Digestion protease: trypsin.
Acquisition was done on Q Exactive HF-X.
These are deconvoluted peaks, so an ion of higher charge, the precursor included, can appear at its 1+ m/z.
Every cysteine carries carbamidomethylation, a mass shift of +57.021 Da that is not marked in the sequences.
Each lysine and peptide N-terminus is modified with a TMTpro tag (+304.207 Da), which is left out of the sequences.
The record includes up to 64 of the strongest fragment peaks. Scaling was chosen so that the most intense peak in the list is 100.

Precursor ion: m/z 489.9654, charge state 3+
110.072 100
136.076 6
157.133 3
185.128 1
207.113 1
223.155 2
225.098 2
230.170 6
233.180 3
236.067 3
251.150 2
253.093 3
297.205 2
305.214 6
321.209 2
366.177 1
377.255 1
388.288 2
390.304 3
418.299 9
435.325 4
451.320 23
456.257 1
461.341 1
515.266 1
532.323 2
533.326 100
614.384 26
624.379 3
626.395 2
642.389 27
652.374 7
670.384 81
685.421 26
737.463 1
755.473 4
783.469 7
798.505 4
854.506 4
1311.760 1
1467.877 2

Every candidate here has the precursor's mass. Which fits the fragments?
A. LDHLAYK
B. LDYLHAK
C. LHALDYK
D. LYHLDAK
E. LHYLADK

The answer is A.

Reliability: 0.99
Marked peaks:
- 110.072: immonium H
- 136.076: immonium Y
- 157.133: LA-CO internal
- 185.128: LA internal
- 223.155: HL-CO internal
- 225.098: DH-CO internal
- 251.150: HL internal
- 253.093: DH internal
- 305.214: cleaved tag
- 366.177: DHL internal
- 390.304: a1
- 418.299: b1
- 451.320: y1
- 533.326: b2
- 614.384: y2
- 642.389: a3
- 652.374: b3-H2O
- 670.384: b3
- 685.421: y3
- 755.473: a4
- 783.469: b4
- 798.505: y4
- 854.506: b5
- 1467.877: p